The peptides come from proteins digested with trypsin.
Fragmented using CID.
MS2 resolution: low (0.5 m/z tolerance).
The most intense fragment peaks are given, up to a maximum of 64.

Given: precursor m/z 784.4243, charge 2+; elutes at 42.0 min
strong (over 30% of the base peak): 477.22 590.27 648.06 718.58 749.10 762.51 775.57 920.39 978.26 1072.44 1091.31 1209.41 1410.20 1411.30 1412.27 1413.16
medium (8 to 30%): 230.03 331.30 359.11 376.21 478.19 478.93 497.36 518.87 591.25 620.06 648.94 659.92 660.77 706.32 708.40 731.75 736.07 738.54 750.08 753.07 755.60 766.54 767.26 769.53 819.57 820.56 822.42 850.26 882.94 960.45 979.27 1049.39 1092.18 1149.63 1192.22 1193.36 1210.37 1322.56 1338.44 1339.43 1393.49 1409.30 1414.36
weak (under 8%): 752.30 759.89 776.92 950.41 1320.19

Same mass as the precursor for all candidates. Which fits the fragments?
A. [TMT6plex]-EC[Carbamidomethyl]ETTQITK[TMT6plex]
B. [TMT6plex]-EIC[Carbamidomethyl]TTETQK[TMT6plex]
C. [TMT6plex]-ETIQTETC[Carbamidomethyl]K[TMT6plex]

A
The b and y ion matches total 16 for A, 4 for B and 5 for C.

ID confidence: 0.99
Identified fragments:
376.21,y1
477.22,y2
590.27,y3
718.58,y4
819.57,y5
920.39,y6
1049.39,y7
1209.41,y8
359.11,b1
518.87,b2
648.06,b3
749.10,b4
850.26,b5
978.26,b6
1091.31,b7
1192.22,b8
620.06,a3
950.41,a6
775.57,p-18^2
478.19,y2 iso1
591.25,y3 iso1
648.94,b3 iso1
820.56,y5 iso1
979.27,b6 iso1
1092.18,b7 iso1
1210.37,y8 iso1